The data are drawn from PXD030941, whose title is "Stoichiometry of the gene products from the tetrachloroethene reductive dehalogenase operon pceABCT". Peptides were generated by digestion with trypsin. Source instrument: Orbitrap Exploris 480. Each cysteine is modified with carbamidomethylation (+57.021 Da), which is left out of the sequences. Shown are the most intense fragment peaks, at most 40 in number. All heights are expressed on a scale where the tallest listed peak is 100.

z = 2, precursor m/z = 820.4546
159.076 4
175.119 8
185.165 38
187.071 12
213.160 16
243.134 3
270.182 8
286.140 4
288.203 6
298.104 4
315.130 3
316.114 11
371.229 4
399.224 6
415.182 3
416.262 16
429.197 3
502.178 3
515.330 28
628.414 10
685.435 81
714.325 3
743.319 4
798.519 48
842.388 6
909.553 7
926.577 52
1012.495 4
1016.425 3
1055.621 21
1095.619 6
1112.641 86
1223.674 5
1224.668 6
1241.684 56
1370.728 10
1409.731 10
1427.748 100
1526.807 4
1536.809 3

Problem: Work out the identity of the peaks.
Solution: 1427.75 is y13, 1112.64 is y10, 685.44 is y6, 1241.68 is y11, 926.58 is y8, 798.52 is y7, 185.17 is a2, 515.33 is y4, 1055.62 is y9, 213.16 is b2, 416.26 is y3, 187.07 is int GE, 316.11 is int GEE, 1409.73 is y13-H2O, 628.41 is y5, 1370.73 is y12, 175.12 is y1, 270.18 is b3, 909.55 is y8-NH3, 288.20 is y2, 1095.62 is y10-NH3, 399.22 is b4, 1224.67 is y11-H2O isotope, 842.39 is b8, 1223.67 is y11-H2O, 371.23 is a4, 298.10 is int GEE-H2O, 159.08 is int GE-CO, 1526.81 is y14, 286.14 is int VGE, 1012.50 is b10, 415.18 is int VGEE, 315.13 is int GEQ, 714.33 is b7

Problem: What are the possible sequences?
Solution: LVGEEGEQLGIVQLR - 0.99

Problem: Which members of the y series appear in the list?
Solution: y1, y2, y3, y4, y5, y6, y7, y8, y9, y10, y11, y12, y13 and y14.

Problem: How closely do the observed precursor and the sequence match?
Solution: Expected m/z 820.4543; deviation +0.3 ppm.

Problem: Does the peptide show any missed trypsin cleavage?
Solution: Missed sites: 0.

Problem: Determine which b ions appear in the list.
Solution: b2, b3, b4, b7, b8 and b10.